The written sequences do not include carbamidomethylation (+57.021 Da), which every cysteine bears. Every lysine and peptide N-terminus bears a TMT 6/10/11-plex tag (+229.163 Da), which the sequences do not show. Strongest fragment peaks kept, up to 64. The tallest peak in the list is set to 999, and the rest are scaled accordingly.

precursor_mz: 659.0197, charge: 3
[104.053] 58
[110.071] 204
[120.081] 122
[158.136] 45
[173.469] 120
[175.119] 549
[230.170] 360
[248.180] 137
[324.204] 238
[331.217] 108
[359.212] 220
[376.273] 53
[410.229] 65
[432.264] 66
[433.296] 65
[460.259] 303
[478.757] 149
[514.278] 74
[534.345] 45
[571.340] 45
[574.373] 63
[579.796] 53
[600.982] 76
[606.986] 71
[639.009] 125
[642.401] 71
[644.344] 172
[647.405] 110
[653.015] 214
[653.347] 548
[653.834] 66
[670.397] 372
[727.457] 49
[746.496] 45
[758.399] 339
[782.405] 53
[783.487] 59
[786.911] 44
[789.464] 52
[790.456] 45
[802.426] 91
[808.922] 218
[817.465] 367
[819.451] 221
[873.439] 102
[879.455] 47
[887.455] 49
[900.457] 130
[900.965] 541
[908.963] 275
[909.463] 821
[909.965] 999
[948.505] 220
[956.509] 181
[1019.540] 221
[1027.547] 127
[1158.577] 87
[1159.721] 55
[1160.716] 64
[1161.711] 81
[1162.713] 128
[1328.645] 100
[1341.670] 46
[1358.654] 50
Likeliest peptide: ETPIFMAHGDKDR, 0.99
Modifications: only the fixed ones; Theoretical neutral mass: 1974.0399 Da; Matched intensity: 61%; Measured neutral mass: 1974.037 Da; Stretches of unproven order: P3-I4, G9-D10, K11-D12
Peaks accounted for:
[104.053] 58 <imm(M)>
[110.071] 204 <imm(H)>
[120.081] 122 <imm(F)>
[158.136] 45 <?>
[173.469] 120 <?>
[175.119] 549 <y1>
[230.170] 360 <cleaved tag>
[248.180] 137 <?>
[324.204] 238 <y3^2>
[331.217] 108 <a1>
[359.212] 220 <b1>
[376.273] 53 <?>
[410.229] 65 <y5^2>
[432.264] 66 <a2>
[433.296] 65 <?>
[460.259] 303 <b2>
[478.757] 149 <y6^2>
[514.278] 74 <y7^2>
[534.345] 45 <?>
[571.340] 45 <?>
[574.373] 63 <?>
[579.796] 53 <y8^2>
[600.982] 76 <?>
[606.986] 71 <?>
[639.009] 125 <?>
[642.401] 71 <a4>
[644.344] 172 <?>
[647.405] 110 <y3>
[653.015] 214 <precursor-H2O^3>
[653.347] 548 <precursor-NH3^3>
[653.834] 66 <?>
[670.397] 372 <b4>
[727.457] 49 <?>
[746.496] 45 <?>
[758.399] 339 <y11^2>
[782.405] 53 <?>
[783.487] 59 <?>
[786.911] 44 <?>
[789.464] 52 <a5>
[790.456] 45 <?>
[802.426] 91 <y5-NH3>
[808.922] 218 <y12^2>
[817.465] 367 <b5>
[819.451] 221 <y5>
[873.439] 102 <?>
[879.455] 47 <?>
[887.455] 49 <?>
[900.457] 130 <?>
[900.965] 541 <b12^2>
[908.963] 275 <?>
[909.463] 821 <?>
[909.965] 999 <?>
[948.505] 220 <b6>
[956.509] 181 <y6>
[1019.540] 221 <b7>
[1027.547] 127 <y7>
[1158.577] 87 <y8>
[1159.721] 55 <?>
[1160.716] 64 <?>
[1161.711] 81 <?>
[1162.713] 128 <?>
[1328.645] 100 <b10>
[1341.670] 46 <?>
[1358.654] 50 <?>

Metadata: Taxon: Thermochaetoides thermophila. Sample details: strain: CGMCC 3.17990; material: mycelium; medium: CCM medium; time: 3 days growth; temperature: 30, 50 and 55 °C mixed in one TMT set; fraction: 17. Digestion protease: trypsin. Acquisition details: instrument Q Exactive Plus, fragmentation HCD.